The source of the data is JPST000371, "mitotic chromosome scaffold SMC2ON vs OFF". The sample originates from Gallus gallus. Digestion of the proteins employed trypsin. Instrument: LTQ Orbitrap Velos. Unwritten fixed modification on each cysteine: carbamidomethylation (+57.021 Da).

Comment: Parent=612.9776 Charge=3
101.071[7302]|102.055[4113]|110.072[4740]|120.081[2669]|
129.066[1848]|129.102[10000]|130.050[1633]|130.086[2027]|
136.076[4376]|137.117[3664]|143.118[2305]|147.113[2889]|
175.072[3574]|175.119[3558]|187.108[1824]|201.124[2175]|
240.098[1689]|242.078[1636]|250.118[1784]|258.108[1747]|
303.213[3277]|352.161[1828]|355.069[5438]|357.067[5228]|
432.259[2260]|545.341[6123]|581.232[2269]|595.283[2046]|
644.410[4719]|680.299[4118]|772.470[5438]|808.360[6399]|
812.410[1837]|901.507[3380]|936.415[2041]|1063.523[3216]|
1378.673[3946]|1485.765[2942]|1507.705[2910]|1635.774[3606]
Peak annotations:
175.119,y1 +R
303.213,y2 +K
432.259,y3 +E
545.341,y4 +I
644.410,y5 +V
772.470,y6 +Q
901.507,y7 +E
1485.765,y12
352.161,b3 +DVH
581.232,b5 +ND
680.299,b6 +V
808.360,b7 +Q
936.415,b8 +Q
187.108,a2
101.071,imm. Q
102.055,imm. E
110.072,imm. H
Interpretation: DVHNDVQQEQVIEKR, 99%
PTMs: none; Chemical formula: C76H125N25O28; Calculated mass: 1835.9126 Da; Intensity explained: 48%; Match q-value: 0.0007; From protein: Cell division cycle associated 2 (CDCA2, A0A3Q3AKP0); Organism: Gallus gallus; Measured neutral mass: 1835.911 Da; Stretches of unproven order: D1-H3, N4-D5